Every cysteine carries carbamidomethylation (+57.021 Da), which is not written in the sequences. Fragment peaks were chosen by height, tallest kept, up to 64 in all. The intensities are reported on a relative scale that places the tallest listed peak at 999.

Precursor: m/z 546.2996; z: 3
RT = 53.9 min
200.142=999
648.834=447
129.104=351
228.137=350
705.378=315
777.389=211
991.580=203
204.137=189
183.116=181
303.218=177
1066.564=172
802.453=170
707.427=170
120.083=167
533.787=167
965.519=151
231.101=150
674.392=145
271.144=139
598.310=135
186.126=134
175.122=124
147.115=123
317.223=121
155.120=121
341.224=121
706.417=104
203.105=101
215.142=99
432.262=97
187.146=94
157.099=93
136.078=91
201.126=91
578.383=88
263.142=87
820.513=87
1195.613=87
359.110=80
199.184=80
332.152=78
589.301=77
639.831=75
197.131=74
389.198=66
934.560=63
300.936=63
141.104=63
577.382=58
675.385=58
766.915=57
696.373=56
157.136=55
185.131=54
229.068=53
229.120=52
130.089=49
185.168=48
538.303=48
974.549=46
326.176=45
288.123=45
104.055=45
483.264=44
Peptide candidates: {"NLITETYQEIEKR": "high"}
Formula: C71H117N19O25
Backbone bonds with an ion: 10 of 12
Organism: Brochothrix thermosphacta
Observed mass: 1635.877 Da
Fragment assignments:
imm Y	136.078
y1	175.122
int(IT-28)	187.146
int(IT-18)	197.131
a2	200.142
int(TE-28)	203.105
int(IT)	215.142
b2	228.137
int(TE)	231.101
y2	303.218
int(TET)	332.152
b3	341.224
y3	432.262
y7(2+)	483.264
y8(2+)	533.787
y9-18(2+)	589.301
y9(2+)	598.310
y10-18(2+)	639.831
y10(2+)	648.834
y5	674.392
y11-18(2+)	696.373
y11(2+)	705.378
y6	802.453
y7	965.519
y8	1066.564
y9	1195.613

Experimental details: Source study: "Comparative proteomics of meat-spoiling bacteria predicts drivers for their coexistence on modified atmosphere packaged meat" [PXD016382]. The digestion used trypsin. Instrument used: Q Exactive HF-X. Fragmentation used: HCD.